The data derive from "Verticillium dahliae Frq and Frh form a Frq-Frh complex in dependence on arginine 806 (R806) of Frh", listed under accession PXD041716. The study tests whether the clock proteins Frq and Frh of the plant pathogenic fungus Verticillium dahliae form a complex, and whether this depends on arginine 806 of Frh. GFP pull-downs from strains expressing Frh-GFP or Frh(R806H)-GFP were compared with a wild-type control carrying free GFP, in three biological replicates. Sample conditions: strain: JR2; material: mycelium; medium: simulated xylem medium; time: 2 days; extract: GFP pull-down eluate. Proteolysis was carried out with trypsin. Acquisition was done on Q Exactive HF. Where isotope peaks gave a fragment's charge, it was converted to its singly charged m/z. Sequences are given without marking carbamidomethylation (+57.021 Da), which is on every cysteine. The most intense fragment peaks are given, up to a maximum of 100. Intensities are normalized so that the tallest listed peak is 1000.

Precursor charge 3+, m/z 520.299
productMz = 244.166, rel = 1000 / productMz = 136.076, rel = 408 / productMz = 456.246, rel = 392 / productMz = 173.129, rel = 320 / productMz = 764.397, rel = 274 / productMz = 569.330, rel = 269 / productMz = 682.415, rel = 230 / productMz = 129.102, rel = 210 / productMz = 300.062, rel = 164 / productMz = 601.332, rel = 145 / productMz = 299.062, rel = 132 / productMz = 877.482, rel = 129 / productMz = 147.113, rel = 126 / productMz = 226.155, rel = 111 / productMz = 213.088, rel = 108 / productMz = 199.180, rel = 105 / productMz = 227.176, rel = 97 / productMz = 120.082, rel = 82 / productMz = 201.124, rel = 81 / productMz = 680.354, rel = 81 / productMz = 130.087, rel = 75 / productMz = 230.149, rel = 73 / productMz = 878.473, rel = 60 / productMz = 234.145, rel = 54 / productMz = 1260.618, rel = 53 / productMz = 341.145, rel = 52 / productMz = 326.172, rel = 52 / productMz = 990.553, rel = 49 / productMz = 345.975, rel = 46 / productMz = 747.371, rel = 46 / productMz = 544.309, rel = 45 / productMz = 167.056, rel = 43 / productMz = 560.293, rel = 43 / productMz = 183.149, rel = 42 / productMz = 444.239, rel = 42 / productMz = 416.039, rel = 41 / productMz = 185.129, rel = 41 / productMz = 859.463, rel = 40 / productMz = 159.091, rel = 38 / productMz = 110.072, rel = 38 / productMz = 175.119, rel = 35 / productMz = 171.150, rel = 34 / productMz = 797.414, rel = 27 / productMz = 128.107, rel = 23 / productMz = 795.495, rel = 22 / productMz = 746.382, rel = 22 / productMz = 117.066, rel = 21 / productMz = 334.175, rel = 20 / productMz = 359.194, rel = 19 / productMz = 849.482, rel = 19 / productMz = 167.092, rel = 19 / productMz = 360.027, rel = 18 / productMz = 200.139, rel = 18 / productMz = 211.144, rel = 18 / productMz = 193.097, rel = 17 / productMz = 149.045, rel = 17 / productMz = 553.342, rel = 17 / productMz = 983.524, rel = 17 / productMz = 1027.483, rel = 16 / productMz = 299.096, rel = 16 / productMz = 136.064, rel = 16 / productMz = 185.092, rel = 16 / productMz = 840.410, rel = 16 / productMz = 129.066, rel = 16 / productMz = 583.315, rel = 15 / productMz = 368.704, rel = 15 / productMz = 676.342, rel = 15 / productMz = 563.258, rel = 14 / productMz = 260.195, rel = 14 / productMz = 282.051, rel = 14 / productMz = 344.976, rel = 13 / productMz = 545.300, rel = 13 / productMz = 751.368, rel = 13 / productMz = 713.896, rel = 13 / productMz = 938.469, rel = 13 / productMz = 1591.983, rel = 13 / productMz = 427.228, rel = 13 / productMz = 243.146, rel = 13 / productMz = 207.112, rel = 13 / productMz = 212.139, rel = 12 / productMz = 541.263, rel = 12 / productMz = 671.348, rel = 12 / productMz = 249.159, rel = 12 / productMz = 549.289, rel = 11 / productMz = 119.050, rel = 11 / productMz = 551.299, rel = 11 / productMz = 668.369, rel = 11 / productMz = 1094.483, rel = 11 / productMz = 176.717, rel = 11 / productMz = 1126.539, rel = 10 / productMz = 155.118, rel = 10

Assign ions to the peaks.
147.11,y1 +K
244.17,y2 +P
359.19,y3 +D
456.25,y4 +P
569.33,y5 +L
682.42,y6 +I
795.50,y7 +L
243.15,b2 +KN
544.31,b5 +TTV
601.33,b6 +G
764.40,b7 +Y
877.48,b8 +L
129.10,y1-H2O
130.09,y1-NH3
226.16,y2-H2O
427.23,b4-H2O
583.32,b6-H2O
746.38,b7-H2O
747.37,b7-NH3
859.46,b8-H2O
849.48,a8
173.13,int. TV-CO
183.15,int. LP-CO
185.09,int. PD-CO
199.18,int. LI-CO
201.12,int. TV
211.14,int. LP
213.09,int. PD
227.18,int. LI
326.17,int. LPD
334.18,int. GYL
136.08,Imm-Y

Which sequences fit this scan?
KNTTVGYLILPDPK
P(correct): 0.99
Alternatives: -

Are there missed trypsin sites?
Uncut after K1; total 1.

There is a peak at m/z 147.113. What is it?
The signal at m/z 147.113 corresponds to y1, namely the last residue (K), charge 1+.